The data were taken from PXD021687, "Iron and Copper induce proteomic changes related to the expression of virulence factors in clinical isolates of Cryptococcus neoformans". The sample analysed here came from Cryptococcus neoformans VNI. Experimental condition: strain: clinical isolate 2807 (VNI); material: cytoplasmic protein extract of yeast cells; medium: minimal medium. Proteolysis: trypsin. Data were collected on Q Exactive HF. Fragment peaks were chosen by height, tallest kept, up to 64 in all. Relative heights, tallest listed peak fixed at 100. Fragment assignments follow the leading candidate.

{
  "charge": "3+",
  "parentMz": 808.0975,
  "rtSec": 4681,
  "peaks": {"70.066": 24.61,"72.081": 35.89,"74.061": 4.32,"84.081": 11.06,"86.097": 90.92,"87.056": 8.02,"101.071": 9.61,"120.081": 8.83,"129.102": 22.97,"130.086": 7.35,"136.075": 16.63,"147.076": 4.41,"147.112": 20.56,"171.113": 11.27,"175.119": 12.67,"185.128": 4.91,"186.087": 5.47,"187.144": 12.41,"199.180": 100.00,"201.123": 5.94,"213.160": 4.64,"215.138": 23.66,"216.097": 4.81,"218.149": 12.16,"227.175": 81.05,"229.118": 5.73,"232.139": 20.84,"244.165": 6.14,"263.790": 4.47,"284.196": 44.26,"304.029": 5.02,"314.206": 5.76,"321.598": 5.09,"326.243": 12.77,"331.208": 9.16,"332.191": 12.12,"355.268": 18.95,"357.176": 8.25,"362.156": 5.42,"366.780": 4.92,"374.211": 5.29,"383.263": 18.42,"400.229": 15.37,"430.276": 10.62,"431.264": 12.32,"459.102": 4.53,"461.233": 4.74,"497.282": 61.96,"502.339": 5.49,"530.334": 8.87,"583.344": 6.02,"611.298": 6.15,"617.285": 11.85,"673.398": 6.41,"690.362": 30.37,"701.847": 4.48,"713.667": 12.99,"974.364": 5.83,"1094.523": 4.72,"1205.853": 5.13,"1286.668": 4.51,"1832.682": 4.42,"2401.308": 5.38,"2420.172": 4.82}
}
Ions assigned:
y1 147.112
y1++ 74.061
y2 218.149
y3 332.191
y4 461.233
y12++ 690.362
b2 227.175
b3 326.243
b5 583.344
y1-H2O 129.102
y1-NH3 130.086
y2-NH3 201.123
a2 199.180
int NA 186.087
int IT-CO 187.144
int IV 213.160
int IT 215.138
int VE 229.118
int VEQ 357.176
int SHH 362.156
imm. P 70.066
imm. V 72.081
imm. K-NH3 84.081
imm. L/I 86.097
imm. N 87.056
imm. Q 101.071
imm. Y 136.075
Likeliest peptide: LIVEQVSHHPPITAYYIENAK
ID confidence: fairly confident, 90%
Other candidates: none
PTMs: none
Chemical formula: C112H172N28O32
Intensity explained: 60%
Backbone bonds with an ion: 8 of 20
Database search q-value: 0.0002
Protein match: Oxysterol binding protein (CNAG_06594, J9VTG0)
Residues: 148-168
Organism: Cryptococcus neoformans
Neutral mass: 2421.271 Da
Order not shown by the fragments: E4-Q5, V6-H9, P10-I17